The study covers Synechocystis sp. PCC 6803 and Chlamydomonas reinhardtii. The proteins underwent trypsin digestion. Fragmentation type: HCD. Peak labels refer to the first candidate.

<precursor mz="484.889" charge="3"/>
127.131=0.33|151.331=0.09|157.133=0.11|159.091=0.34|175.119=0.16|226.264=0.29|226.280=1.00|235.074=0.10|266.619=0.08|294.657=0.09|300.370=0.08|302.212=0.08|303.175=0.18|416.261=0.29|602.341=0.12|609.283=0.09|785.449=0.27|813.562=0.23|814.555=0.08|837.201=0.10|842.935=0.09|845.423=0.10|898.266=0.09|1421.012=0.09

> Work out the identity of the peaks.
159.091  imm(W)
175.119  y(1)
235.074  b(2)
303.175  y(2)
416.261  y(3)
602.341  y(4)
845.423  y(6)

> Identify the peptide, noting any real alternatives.
SM[Oxidation]QSSADQWLQR
Estimated probability: 0.99
Alternative assignments: none close

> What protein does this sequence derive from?
Uncharacterized protein (CHLRE_11g468050v5, A0A2K3D836, Chlamydomonas reinhardtii), residues 186 to 197.

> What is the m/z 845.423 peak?
The peak at m/z 845.423 is y(6): the last 6 residues (DQWLQR), charge 1+.

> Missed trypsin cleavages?
No missed sites.

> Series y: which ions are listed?
y1, y2, y3, y4 and y6.